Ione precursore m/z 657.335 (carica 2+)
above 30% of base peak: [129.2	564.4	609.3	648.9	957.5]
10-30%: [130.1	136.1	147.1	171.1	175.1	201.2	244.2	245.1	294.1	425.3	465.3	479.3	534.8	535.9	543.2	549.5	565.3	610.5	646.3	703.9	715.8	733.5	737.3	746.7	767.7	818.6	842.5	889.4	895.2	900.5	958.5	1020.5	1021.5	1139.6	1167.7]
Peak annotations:
y1 +R	175.1
y3 +YS	425.3
y5 +PS	609.3
y6 +K	737.3
y7 +Y	900.5
y8 +G	957.5
y8++	479.3
y9++ +L	535.9
y10++ +G	564.4
b2 +WG	244.2
b8	889.4
b10 +YS	1139.6
imm Y	136.1
y5 M+1	610.5
y8 M+1	958.5
Possible peptides:
* WGLGYKPSYSR - firm, 99%
Mods: none; Molecular formula: C62H88N16O16; Monoisotopic mass: 1312.6564 Da; Share of listed intensity explained: 42%; Bonds covered: 8 of 10; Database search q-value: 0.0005; Source protein: Bridge-like lipid transfer protein family member 1 (Bltp1, A2AAE1); Species: Mus musculus; Order taken from the database: P7-S8, Y9-S10

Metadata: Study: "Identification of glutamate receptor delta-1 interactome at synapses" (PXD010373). The sample was prepared from Mus musculus. The study maps proteins that bind the glutamate receptor delta-1 (GluD1) at developing synapses, to explain how it organises inhibitory synapses. GluD1 was immunoprecipitated from synaptic membrane fractions of postnatal day 15 mouse brains in three independent replicates, each compared with a control pull-down using total rabbit IgG. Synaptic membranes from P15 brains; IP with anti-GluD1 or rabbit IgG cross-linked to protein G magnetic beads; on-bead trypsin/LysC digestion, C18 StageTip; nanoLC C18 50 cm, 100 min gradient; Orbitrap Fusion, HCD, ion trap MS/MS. Sample details: strain: Swiss; material: brain synaptic membrane fraction; time: postnatal day 15; extract: immunoprecipitation, on-bead tryptic digest. Cleaved with trypsin. Spectra from Orbitrap Fusion Lumos, fragmentation method HCD. Fragments were measured at unit resolution, so match them within 0.5 m/z.